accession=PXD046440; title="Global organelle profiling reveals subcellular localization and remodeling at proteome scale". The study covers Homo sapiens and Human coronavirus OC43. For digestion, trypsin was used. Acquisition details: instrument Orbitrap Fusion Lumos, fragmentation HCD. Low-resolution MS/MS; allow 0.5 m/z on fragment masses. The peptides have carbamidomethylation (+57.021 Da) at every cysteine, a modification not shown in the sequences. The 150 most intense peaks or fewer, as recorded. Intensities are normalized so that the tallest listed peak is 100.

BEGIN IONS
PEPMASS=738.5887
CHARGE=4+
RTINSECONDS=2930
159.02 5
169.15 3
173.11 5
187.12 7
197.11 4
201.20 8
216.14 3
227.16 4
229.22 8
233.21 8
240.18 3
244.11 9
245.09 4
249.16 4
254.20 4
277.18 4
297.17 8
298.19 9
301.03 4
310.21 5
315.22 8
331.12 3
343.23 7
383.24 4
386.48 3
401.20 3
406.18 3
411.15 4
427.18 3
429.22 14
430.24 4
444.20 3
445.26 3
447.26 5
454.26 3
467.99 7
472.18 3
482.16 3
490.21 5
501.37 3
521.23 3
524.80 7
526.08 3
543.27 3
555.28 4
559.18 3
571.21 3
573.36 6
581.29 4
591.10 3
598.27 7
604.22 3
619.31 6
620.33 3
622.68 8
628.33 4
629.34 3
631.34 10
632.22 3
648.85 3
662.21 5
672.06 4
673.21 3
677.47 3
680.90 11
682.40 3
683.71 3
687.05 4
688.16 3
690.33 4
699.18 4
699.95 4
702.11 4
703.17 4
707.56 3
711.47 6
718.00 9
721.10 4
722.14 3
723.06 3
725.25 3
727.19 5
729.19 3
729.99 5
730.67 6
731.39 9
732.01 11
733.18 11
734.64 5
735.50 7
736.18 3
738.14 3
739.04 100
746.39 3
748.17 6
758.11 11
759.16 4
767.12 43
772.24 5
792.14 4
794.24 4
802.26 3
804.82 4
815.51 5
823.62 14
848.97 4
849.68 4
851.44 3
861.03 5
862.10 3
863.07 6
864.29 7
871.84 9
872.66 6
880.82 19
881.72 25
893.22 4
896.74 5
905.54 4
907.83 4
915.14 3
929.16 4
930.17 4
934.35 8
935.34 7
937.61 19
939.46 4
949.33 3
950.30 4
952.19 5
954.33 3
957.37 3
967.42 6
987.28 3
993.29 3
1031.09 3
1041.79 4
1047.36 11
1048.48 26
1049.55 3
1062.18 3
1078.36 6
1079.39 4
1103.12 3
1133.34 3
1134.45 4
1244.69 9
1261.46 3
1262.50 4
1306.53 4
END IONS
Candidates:
1. ADGVFEEDSQIDIATVQDM[+15.9949]LSSHHYK | almost certain
Monoisotopic mass: 2950.3291 Da; Share of listed intensity explained: 23%; Neutral mass: 2950.326 Da; Residues the ladder does not order: A1-D2, E7-S9, A14-V16, Q17-D18, M19-H23, Y25-K26
Identified fragments:
310.21 y2+
447.26 y3+
1261.46 y10+
767.12 y13++
823.62 y14++
880.82 y15++
937.61 y16++
187.12 b2+
244.11 b3+
343.23 b4+
490.21 b5+
619.31 b6+
950.30 b9+
1078.36 b10+
1306.53 b12+
967.42 b18++
429.22 y3-H2O+
169.15 b2-H2O+
472.18 b5-H2O+
159.02 a2+
216.14 a3+
731.39 y12++ or b7-NH3+
758.11 y13-H2O++ or y6+
1079.39 b10+ M+1